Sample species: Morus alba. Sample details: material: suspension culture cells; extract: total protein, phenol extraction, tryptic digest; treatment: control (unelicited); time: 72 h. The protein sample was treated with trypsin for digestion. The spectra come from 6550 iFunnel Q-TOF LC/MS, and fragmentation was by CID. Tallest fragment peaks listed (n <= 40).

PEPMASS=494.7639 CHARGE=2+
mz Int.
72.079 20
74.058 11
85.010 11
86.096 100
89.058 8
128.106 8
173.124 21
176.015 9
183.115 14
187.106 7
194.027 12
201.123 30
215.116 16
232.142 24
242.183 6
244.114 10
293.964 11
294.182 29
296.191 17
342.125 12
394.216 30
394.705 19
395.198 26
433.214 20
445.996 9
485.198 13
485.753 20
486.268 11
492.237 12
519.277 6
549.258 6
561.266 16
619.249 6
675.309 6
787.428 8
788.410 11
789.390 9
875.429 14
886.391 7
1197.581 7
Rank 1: LSLNQNGSR (99%)
Modifications: none; Calculated mass: 987.5098 Da; Precursor error: +3.5 ppm; Explained intensity: 42%; Backbone bonds with an ion: 5 of 8; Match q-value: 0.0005; Observed mass: 987.513 Da
Assigned peaks:
  86.096 Imm-L/I
  183.115 b2-18
  201.123 b2
  296.191 b3-18
  394.705 y7^2
  433.214 y4
  485.753 p-18^2
  561.266 y5
  675.309 y6
  788.410 y7
  875.429 y8